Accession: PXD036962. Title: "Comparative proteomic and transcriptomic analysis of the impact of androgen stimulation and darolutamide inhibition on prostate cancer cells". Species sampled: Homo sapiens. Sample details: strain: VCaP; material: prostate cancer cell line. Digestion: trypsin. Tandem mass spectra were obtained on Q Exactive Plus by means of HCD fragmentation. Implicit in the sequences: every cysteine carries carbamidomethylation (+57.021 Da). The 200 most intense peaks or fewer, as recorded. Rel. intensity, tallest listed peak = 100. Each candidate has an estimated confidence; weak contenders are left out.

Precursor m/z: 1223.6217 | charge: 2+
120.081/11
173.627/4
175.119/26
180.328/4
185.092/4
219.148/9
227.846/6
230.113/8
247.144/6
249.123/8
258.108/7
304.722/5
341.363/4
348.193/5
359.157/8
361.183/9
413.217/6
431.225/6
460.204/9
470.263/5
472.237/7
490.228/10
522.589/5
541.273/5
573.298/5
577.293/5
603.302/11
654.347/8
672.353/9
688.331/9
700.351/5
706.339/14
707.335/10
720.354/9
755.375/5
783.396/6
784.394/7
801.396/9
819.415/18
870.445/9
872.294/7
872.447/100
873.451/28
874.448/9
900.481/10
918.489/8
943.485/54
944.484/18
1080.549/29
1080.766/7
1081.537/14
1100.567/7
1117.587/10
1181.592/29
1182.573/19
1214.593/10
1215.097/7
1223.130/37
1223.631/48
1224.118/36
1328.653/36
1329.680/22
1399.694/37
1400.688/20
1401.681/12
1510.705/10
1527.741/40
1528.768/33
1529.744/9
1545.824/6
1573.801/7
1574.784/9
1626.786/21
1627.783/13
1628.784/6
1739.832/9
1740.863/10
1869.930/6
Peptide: VFTTQELVQAFTHAPATLEADR selected as M+1
Confidence in the match: 0.90
Modifications: none
Chemical formula: C109H169N29O35
Share of listed intensity explained: 70%
Cleavages seen: 16 of 21
From protein: Activator of 90 kDa heat shock protein ATPase homolog 1 (AHSA1, O95433)
Organism: Homo sapiens
Measured neutral mass: 2445.229 Da (M+1 peak)
Annotated peaks:
872.447	y8
943.485	y9
1223.631	p++ isotope
1527.741	y14
1399.694	y13
1223.130	p++
1328.653	y12
1080.549	y10
1181.592	y11
873.451	y8 isotope
175.119	y1
1400.688	y13 isotope
819.415	b7
944.484	y9 isotope
706.339	b6
1401.681	y13 2nd isotope
120.081	Imm-F
603.302	y5
900.481	b8-H2O
1214.593	p-NH3++
490.228	y4
1510.705	y14-NH3
1117.587	b10
361.183	y3
688.331	b6-H2O
219.148	a2
874.448	y8 2nd isotope
460.204	int. TTQE
870.445	y16++
230.113	int. TQ
918.489	b8
359.157	int. TQE
249.123	int. FT
1100.567	b10-NH3
1215.097	p-NH3++ isotope
472.237	int. TQEL
1573.801	b14
258.108	int. QE
247.144	b2
431.225	b4-H2O
348.193	b3
470.263	int. QELV
755.375	y14-H2O++
700.351	y13++
577.293	b5